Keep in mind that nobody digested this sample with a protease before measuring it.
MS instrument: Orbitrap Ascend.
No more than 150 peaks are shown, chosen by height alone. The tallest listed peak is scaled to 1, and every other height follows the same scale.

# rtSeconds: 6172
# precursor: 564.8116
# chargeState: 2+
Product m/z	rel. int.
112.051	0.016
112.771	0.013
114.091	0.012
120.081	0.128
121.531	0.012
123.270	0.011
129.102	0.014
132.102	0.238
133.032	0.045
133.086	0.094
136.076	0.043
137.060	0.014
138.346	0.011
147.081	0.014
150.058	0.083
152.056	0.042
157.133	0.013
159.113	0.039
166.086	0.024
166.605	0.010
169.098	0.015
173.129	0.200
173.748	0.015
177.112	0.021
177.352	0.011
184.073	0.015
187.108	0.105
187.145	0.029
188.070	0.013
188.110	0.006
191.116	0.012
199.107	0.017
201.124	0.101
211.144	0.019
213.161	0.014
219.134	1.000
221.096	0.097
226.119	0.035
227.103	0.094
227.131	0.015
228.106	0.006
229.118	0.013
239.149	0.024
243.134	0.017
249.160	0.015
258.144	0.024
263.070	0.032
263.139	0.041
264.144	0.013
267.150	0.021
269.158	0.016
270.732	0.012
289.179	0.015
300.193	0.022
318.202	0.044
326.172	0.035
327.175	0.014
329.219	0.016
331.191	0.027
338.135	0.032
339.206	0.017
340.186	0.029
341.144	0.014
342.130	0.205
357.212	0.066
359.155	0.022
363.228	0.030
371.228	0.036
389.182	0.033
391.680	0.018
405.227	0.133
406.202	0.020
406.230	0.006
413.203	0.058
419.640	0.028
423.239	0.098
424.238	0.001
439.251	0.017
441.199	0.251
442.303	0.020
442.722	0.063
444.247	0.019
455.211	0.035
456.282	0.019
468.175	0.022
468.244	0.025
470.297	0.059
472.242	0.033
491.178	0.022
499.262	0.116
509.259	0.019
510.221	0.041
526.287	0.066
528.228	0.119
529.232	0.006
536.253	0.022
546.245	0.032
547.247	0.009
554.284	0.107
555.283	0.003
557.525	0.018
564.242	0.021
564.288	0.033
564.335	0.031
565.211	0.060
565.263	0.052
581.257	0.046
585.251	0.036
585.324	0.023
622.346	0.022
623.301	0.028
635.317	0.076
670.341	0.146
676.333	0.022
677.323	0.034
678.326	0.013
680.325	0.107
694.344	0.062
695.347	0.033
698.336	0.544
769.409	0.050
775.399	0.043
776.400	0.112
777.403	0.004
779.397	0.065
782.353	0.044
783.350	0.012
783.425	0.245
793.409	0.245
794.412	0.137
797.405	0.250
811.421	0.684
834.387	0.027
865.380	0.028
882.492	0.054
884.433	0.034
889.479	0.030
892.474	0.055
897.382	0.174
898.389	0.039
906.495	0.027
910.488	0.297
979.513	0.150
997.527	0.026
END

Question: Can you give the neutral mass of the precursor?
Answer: 1127.609 Da, the result of (m/z minus 1.00728) times 2.

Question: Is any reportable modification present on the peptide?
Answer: No, none to report.

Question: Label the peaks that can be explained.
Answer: 132.102 y1 | 219.134 y2 | 318.202 y3 | 211.144 b2 | 340.186 b3 | 455.211 b4 | 554.284 b5 | 698.336 b7 | 811.421 b8 | 910.488 b9 | 997.527 b10 | 114.091 y1-H2O | 201.124 y2-H2O | 300.193 y3-H2O | 470.297 y5-H2O | 623.301 b6-H2O | 680.325 b7-H2O | 793.409 b8-H2O | 892.474 b9-H2O | 979.513 b10-H2O | 526.287 a5 | 670.341 a7 | 783.425 a8 | 882.492 a9 | 159.113 internal-VS-CO | 169.098 internal-VS-H2O | 187.108 internal-VS | 199.107 internal-PE-CO | 213.161 internal-LV | 227.103 internal-PE | 258.144 internal-SGL | 342.130 internal-PED | 357.212 internal-VSGL | 359.155 internal-DVSG | 441.199 internal-PEDV | 528.228 internal-PEDVS | 585.251 internal-PEDVSG | 188.110 internal-VS 13C | 228.106 internal-PE 13C | 529.232 internal-PEDVS 13C | 555.283 b5 13C | 794.412 b8-H2O 13C

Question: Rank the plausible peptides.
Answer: IPEDVSGLVSL 99%

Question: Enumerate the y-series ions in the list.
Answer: y1, y2 and y3.

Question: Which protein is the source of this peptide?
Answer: Leucine-rich repeat protein SHOC-2 (SHOC2, Q9UQ13), residues 417 to 427.